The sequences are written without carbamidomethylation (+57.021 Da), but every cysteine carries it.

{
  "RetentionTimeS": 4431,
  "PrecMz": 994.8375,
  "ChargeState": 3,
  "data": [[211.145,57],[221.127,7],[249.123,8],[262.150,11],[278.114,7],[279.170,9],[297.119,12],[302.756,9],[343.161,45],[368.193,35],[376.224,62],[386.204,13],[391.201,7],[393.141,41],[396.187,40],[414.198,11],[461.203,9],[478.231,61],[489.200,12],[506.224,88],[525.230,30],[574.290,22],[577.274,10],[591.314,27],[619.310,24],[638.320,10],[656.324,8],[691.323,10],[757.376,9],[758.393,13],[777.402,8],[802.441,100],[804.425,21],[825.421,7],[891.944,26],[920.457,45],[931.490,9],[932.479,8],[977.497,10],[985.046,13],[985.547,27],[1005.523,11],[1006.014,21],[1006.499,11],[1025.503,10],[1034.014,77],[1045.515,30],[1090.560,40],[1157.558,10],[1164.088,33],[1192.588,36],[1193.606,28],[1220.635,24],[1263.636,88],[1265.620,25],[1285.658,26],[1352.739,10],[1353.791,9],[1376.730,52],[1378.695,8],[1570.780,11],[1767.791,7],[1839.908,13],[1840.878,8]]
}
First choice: EAGGVELFIGGIGPDGHIAFNEPGSSLVSR, probability 0.99
Calculated monoisotopic mass: 2981.4883 Da
Error: +0.8 ppm
Matched intensity: 51%
Bond coverage: 16 of 29
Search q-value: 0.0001
Protein: Glucosamine-6-phosphate deaminase (Gnpda, Q9VMP9)
Species: Drosophila melanogaster
Stretches of unproven order: E1-V5, G11-I12, P14-D15, G16-H17, P23-V28, S29-R30
Assignments: 802.441 y(8), 1263.636 y(12), 1034.014 y(21)(2+), 1376.730 y(13), 920.457 y(18)(2+), 343.161 int. GGVE, 1090.560 y(22)(2+), 396.187 b(5)-18, 1192.588 y(11), 1164.088 y(23)(2+), 1045.515 y(10), 525.230 b(6)-18, 891.944 y(17)(2+), 1220.635 y(24)(2+), 1839.908 y(18), 386.204 a(5), 297.119 b(4)-18, 262.150 y(2), 1005.523 y(20)(2+), 414.198 b(5), 1570.780 y(15), 638.320 b(7)-18, 1025.503 y(21)-17(2+), 931.490 y(9), 777.402 y(15)-17(2+), 656.324 b(7)

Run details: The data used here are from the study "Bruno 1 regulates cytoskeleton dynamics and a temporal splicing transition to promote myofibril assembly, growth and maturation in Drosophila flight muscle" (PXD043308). This sample is of Drosophila melanogaster origin. Recorded for this sample: material: flight muscle. Digestion enzyme: trypsin. Spectra were recorded on Q Exactive HF using HCD fragmentation.